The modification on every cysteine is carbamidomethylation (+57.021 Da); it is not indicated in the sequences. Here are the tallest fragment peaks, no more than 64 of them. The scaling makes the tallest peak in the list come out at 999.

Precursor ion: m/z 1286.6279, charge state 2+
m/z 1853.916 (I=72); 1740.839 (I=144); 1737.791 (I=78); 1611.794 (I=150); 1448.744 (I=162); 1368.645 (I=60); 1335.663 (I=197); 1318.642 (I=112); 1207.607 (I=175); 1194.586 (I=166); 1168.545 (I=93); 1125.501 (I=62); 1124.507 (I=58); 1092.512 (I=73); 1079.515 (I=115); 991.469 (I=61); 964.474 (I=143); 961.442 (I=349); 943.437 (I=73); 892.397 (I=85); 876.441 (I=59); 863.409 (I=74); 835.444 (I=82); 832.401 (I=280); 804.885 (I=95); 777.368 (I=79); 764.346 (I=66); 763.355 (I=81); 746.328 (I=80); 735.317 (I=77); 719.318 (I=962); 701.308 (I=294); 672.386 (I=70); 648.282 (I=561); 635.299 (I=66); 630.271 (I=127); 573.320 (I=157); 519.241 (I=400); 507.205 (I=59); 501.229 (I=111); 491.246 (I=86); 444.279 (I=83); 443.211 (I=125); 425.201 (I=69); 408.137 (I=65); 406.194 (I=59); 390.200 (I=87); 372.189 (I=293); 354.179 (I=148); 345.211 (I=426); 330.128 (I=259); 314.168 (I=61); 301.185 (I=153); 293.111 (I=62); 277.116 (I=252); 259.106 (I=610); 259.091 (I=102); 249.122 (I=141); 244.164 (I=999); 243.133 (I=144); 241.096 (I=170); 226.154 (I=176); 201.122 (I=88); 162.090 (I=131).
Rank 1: [Acetyl]-FSLEEALEYIQKDEYVEVTPK
Assignment confidence: 85%
Other contenders: none in contention
Formula: C118H178N24O40
Theoretical neutral mass: 2571.2632 Da
Mass error: -8.5 ppm
Cleavages seen: 18 of 20
Protein match: Large ribosomal subunit assembly factor BipA (bipA, A5FA32)
Location: 559-579
Order not shown by the fragments: F1-S2, P20-K21
Assignments: 244.16: y(2); 345.21: y(3); 444.28: y(4); 573.32: y(5); 672.39: y(6); 835.44: y(7); 1079.52: y(9); 1207.61: y(10); 1335.66: y(11); 1448.74: y(12); 1611.79: y(13); 1740.84: y(14); 1853.92: y(15); 277.12: b(2); 390.20: b(3); 519.24: b(4); 648.28: b(5); 719.32: b(6); 832.40: b(7); 961.44: b(8); 1124.51: b(9); 804.89: b(13)²⁺; 1737.79: b(14); 226.15: y(2)-H2O; 1318.64: y(11)-NH3; 259.11: b(2)-H2O; 372.19: b(3)-H2O; 501.23: b(4)-H2O; 630.27: b(5)-H2O; 701.31: b(6)-H2O; 943.44: b(8)-H2O; 991.47: b(16)-H2O²⁺; 162.09: a(1); 249.12: a(2); 491.25: a(4); 201.12: int(SL); 243.13: int(LE); 259.09: int(EE); 293.11: int(EY); 314.17: int(EAL); 330.13: int(EEA); 406.19: int(LEY); 408.14: int(DEY); 443.21: int(LEEA); 507.21: int(DEYV); 1125.50: b(9) isotope

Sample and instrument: Organism(s): Flavobacterium johnsoniae UW101. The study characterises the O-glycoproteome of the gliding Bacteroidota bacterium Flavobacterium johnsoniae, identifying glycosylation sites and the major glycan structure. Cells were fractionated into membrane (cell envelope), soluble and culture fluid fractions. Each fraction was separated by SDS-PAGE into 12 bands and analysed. Sample conditions: strain: UW101; material: soluble fraction; extract: SDS-PAGE gel bands, trypsin digest. Proteolytic enzyme: trypsin. Instrument | Orbitrap Fusion Lumos.